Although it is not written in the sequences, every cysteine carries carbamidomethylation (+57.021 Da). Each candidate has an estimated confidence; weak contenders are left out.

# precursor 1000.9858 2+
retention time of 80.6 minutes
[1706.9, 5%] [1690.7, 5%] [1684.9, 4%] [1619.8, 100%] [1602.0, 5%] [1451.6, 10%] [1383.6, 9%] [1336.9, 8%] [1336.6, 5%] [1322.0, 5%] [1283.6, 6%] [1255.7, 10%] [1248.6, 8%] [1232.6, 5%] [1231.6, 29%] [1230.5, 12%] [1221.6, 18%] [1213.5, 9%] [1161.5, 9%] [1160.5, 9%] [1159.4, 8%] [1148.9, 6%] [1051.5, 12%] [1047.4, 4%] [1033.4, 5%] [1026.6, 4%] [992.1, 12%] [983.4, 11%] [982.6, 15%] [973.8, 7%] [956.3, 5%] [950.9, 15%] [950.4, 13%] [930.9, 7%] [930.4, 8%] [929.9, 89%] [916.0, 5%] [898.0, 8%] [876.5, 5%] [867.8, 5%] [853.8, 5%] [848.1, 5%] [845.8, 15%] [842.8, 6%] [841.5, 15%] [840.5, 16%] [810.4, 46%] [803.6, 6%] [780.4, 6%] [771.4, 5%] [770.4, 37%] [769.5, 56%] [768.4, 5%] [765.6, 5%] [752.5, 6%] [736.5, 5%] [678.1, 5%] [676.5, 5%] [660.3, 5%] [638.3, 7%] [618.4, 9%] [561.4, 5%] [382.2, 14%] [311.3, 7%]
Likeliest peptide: AAPAAPADDGTIM(+15.99)GQGPFGLK
Estimated confidence: 0.99
Competing matches: -
Elemental formula: C87H137N23O29S
Monoisotopic mass: 1999.9673 Da
Mass error: -5.1 ppm
Share of listed intensity explained: 51%
Cleavages seen: 12 of 20
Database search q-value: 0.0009
Protein match: Mitochondrial phosphate carrier protein (AB1Y20_000962, A0AB34K9N9)
Species: Prymnesium parvum
Peptide ends: one end was not made by the enzyme
Order not fixed by the main ion series: P3-A4, P6-A7, G10-I12, P17-F18, G19-K21
Identified fragments:
[1706.9, 5%] [?] [1690.7, 5%] [y17] [1684.9, 4%] [b18] [1619.8, 100%] [y16] [1602.0, 5%] [?] [1451.6, 10%] [y14] [1383.6, 9%] [b15] [1336.9, 8%] [y13] [1336.6, 5%] [?] [1322.0, 5%] [?] [1283.6, 6%] [?] [1255.7, 10%] [b14] [1248.6, 8%] [?] [1232.6, 5%] [?] [1231.6, 29%] [?] [1230.5, 12%] [?] [1221.6, 18%] [y12] [1213.5, 9%] [?] [1161.5, 9%] [?] [1160.5, 9%] [?] [1159.4, 8%] [?] [1148.9, 6%] [?] [1051.5, 12%] [b12] [1047.4, 4%] [?] [1033.4, 5%] [b12-H2O] [1026.6, 4%] [?] [992.1, 12%] [prec-H2O 2+] [983.4, 11%] [?] [982.6, 15%] [?] [973.8, 7%] [?] [956.3, 5%] [?] [950.9, 15%] [?] [950.4, 13%] [y9] [930.9, 7%] [?] [930.4, 8%] [?] [929.9, 89%] [y19 2+] [916.0, 5%] [?] [898.0, 8%] [?] [876.5, 5%] [?] [867.8, 5%] [?] [853.8, 5%] [?] [848.1, 5%] [?] [845.8, 15%] [y17 2+] [842.8, 6%] [?] [841.5, 15%] [?] [840.5, 16%] [?] [810.4, 46%] [y16 2+] [803.6, 6%] [y8] [780.4, 6%] [b9] [771.4, 5%] [?] [770.4, 37%] [?] [769.5, 56%] [?] [768.4, 5%] [?] [765.6, 5%] [?] [752.5, 6%] [a9] [736.5, 5%] [?] [678.1, 5%] [?] [676.5, 5%] [?] [660.3, 5%] [?] [638.3, 7%] [?] [618.4, 9%] [y6] [561.4, 5%] [y5] [382.2, 14%] [b5] [311.3, 7%] [b4]

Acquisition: The material is from Prymnesium parvum. Conditions of this sample: strain: 12B1; material: lyophilized cell pellet; extract: tryptic peptides (urea/SDS lysate). Digestion of the proteins employed trypsin. For these measurements the instrument was Orbitrap Fusion and fragmentation was done by CID. Fragment tolerance: 0.5 m/z.